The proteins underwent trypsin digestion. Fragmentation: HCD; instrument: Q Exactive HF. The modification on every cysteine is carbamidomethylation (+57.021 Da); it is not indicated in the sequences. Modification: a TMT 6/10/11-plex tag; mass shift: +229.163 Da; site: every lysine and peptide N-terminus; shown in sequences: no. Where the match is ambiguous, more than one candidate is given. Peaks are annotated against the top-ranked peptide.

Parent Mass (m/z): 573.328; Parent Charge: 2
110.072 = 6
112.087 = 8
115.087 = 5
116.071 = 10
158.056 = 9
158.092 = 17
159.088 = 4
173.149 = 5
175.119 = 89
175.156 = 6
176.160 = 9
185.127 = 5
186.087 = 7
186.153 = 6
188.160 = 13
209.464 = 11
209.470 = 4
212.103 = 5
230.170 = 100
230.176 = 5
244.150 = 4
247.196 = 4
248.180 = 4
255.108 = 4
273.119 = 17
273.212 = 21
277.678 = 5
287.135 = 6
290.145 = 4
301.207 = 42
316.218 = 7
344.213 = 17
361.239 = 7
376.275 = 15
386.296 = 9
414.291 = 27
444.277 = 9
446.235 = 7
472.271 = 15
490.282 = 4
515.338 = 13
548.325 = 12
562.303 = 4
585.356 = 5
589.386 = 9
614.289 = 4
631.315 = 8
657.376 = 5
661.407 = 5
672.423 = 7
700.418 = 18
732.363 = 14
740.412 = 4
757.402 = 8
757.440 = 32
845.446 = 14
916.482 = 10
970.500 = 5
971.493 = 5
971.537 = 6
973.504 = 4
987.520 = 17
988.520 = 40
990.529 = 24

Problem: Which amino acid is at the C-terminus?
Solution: That is arginine (R).

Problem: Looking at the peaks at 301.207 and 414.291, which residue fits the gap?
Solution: It works out to 113.084, which fits leucine or isoleucine (L/I) (residue mass 113.084).

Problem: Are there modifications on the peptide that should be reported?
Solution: Negative.

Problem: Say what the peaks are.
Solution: 175.119: y1, 290.145: y2, 446.235: y4, 631.315: y6, 732.363: y7, 845.446: y8, 301.207: b1, 414.291: b2, 515.338: b3, 700.418: b5, 757.440: b6, 971.537: b8, 158.092: y1-NH3, 273.119: y2-NH3, 614.289: y6-NH3, 740.412: b6-NH3, 273.212: a1, 386.296: a2, 672.423: a5, 186.087: int. GQ, 287.135: int. TGQ, 112.087: immonium R-NH3, 230.170: whole tag

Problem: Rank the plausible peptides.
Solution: AITGQGVDR
Certainty: 99%

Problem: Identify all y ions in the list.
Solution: y1, y2, y4, y6, y7 and y8.